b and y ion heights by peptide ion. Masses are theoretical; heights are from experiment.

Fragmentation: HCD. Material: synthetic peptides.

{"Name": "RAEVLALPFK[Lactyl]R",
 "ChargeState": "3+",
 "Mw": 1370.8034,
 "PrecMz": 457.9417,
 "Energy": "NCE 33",
 "mz_array": [175.119, 285.174, 310.182, 357.188, 375.235, 456.257, 522.303, 569.341, 619.356, 640.378, 732.440, 753.462, 803.477],
 "intensity_array": [164, 9, 248, 82, 68, 191, 247, 336, 999, 686, 54, 73, 45],
 "assignment": ["y1", "b5^2", "y4^2", "b3", "y2", "b4", "y3", "b5", "y4", "b6", "y5", "b7", "y6"]}

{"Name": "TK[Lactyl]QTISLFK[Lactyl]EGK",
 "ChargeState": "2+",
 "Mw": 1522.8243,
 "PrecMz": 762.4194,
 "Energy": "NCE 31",
 "mz_array": [147.113, 204.134, 302.171, 333.177, 397.226, 430.230, 497.284, 531.277, 533.293, 596.335, 644.361, 680.361, 731.393, 793.445, 880.477, 991.546, 993.562, 1094.609, 1222.668, 1320.705],
 "intensity_array": [270, 329, 999, 194, 35, 334, 18, 92, 269, 19, 11, 286, 29, 122, 475, 15, 291, 345, 356, 30],
 "assignment": ["y1", "y2", "b2", "y3", "y6^2", "b3", "y8^2", "b4", "y4", "b9^2", "b5", "y5", "b6", "y6", "y7", "b8", "y8", "y9", "y10", "b10"]}

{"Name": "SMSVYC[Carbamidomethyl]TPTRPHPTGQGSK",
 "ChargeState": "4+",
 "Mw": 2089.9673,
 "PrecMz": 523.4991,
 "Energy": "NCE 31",
 "mz_array": [147.113, 219.080, 234.145, 291.166, 306.112, 337.677, 421.558, 455.241, 476.246, 508.584, 532.783, 539.250, 562.939, 577.294, 583.307, 595.962, 624.972, 631.834, 674.347, 682.357, 757.848, 762.373, 843.904, 908.458, 1064.560, 1262.660, 1363.708],
 "intensity_array": [141, 485, 78, 79, 143, 203, 13, 59, 89, 116, 16, 4, 768, 106, 23, 39, 209, 541, 395, 502, 27, 773, 999, 78, 11, 61, 6],
 "assignment": ["y1", "b2", "y2", "y3", "b3", "y7^2", "y12^3", "y13^3", "y5", "y14^3", "y10^2", "b14^3", "y15^3", "y6", "y11^2", "y16^3", "y17^3", "y12^2", "y7", "y13^2", "b13^2", "y14^2", "y15^2", "y9", "y10", "y12", "y13"]}

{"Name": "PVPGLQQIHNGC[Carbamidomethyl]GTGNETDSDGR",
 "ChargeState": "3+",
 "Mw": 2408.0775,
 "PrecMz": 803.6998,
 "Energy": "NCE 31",
 "mz_array": [175.119, 197.128, 232.140, 347.167, 434.199, 549.226, 592.345, 634.744, 650.274, 720.276, 758.870, 779.317, 788.806, 845.348, 893.360, 909.377, 950.381, 973.406, 1029.948, 1051.429, 1058.459, 1089.479, 1106.985, 1156.520, 1268.481, 1325.502, 1439.545, 1576.604, 1689.688],
 "intensity_array": [124, 495, 445, 9, 247, 97, 39, 20, 278, 23, 18, 64, 241, 32, 64, 58, 256, 158, 189, 52, 97, 7, 999, 25, 29, 51, 147, 61, 47],
 "assignment": ["y1", "b2", "y2", "y3", "y4", "y5", "b6", "y12^2", "y6", "y14^2", "b15^2", "y7", "y15^2", "y16^2", "y8", "y17^2", "y9", "y18^2", "y19^2", "y10", "y20^2", "b21^2", "y21^2", "y22^2", "y12", "y13", "y14", "y15", "y16"]}

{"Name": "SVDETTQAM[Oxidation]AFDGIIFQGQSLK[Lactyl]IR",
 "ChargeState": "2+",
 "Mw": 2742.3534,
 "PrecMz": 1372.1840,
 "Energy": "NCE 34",
 "mz_array": [175.119, 187.108, 288.203, 302.135, 431.177, 488.319, 532.225, 601.403, 688.435, 816.494, 832.368, 873.515, 1001.574, 1148.642, 1261.726, 1374.810, 1431.832, 1546.859, 1693.927, 1764.964],
 "intensity_array": [497, 97, 314, 202, 105, 403, 120, 152, 355, 105, 124, 954, 582, 999, 905, 185, 916, 461, 404, 237],
 "assignment": ["y1", "b2", "y2", "b3", "b4", "y3", "b5", "y4", "y5", "y6", "b8", "y7", "y8", "y9", "y10", "y11", "y12", "y13", "y14", "y15"]}

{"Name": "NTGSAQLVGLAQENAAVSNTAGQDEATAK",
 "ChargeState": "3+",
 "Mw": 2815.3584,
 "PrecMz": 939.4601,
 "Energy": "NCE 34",
 "mz_array": [147.113, 216.098, 218.150, 319.198, 360.151, 390.235, 519.277, 559.247, 634.304, 672.331, 762.363, 771.400, 819.384, 890.421, 991.469, 1012.542, 1105.512, 1192.544, 1291.612, 1362.650, 1433.687],
 "intensity_array": [177, 364, 219, 170, 109, 164, 266, 180, 242, 244, 98, 332, 876, 532, 520, 115, 365, 999, 434, 261, 126],
 "assignment": ["y1", "b2", "y2", "y3", "b4", "y4", "y5", "b6", "y6", "b7", "y7", "b8", "y8", "y9", "y10", "b11", "y11", "y12", "y13", "y14", "y15"]}

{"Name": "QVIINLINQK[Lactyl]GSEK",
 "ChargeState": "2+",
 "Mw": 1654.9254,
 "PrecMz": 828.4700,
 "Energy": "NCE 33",
 "mz_array": [147.113, 228.134, 276.155, 341.218, 363.187, 420.209, 454.302, 568.345, 620.325, 681.429, 748.384, 862.427, 975.511, 1088.595, 1202.638, 1315.722, 1428.806],
 "intensity_array": [170, 999, 49, 812, 82, 272, 156, 67, 345, 49, 187, 797, 736, 384, 828, 546, 445],
 "assignment": ["y1", "b2", "y2", "b3", "y3", "y4", "b4", "b5", "y5", "b6", "y6", "y7", "y8", "y9", "y10", "y11", "y12"]}

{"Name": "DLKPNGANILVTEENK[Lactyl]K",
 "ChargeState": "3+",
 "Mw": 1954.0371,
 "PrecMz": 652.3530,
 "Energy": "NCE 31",
 "mz_array": [147.113, 229.118, 347.229, 357.213, 405.709, 410.706, 454.266, 461.272, 462.251, 516.782, 518.793, 568.309, 590.314, 694.375, 696.367, 719.357, 804.915, 810.410, 820.405, 919.473, 923.495, 1032.557, 1036.579, 1135.647, 1145.641, 1494.780],
 "intensity_array": [999, 662, 279, 157, 342, 38, 41, 162, 592, 36, 45, 548, 507, 31, 352, 396, 10, 986, 822, 903, 456, 269, 117, 97, 24, 19],
 "assignment": ["y1", "b2", "y2", "b3", "b8^2", "y6^2", "b4", "y3", "b9^2", "y8^2", "b10^2", "b5", "y4", "y12^2", "b7", "y5", "b15^2", "b8", "y6", "y7", "b9", "y8", "b10", "b11", "y9", "b14"]}

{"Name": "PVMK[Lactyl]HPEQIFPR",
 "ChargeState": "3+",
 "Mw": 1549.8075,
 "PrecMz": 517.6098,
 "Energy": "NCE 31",
 "mz_array": [175.119, 197.128, 210.124, 272.172, 333.176, 381.702, 419.240, 443.743, 446.223, 510.253, 512.272, 528.285, 532.324, 566.795, 612.330, 640.329, 660.383, 665.344, 677.850, 727.385, 789.425, 886.478, 891.439, 1023.537, 1132.582],
 "intensity_array": [625, 593, 45, 364, 148, 81, 146, 520, 159, 102, 464, 334, 266, 24, 131, 31, 736, 394, 836, 207, 393, 999, 33, 112, 40],
 "assignment": ["y1", "b2", "y3^2", "y2", "b5^2", "b6^2", "y3", "y7^2", "b7^2", "b8^2", "y8^2", "b4", "y4", "b9^2", "y9^2", "b10^2", "y5", "b5", "y10^2", "y11^2", "y6", "y7", "b7", "y8", "b9"]}

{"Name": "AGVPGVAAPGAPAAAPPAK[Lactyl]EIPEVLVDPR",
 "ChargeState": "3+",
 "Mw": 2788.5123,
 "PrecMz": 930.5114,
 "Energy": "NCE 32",
 "mz_array": [175.119, 228.134, 272.172, 325.187, 382.208, 552.314, 599.351, 816.454, 924.515, 1016.552, 1166.642, 1255.679, 1534.848],
 "intensity_array": [76, 51, 999, 23, 50, 99, 34, 512, 397, 40, 151, 75, 52],
 "assignment": ["y1", "b3", "y2", "b4", "b5", "b7", "y5", "y14^2", "y8", "b13", "y10", "b16", "y13"]}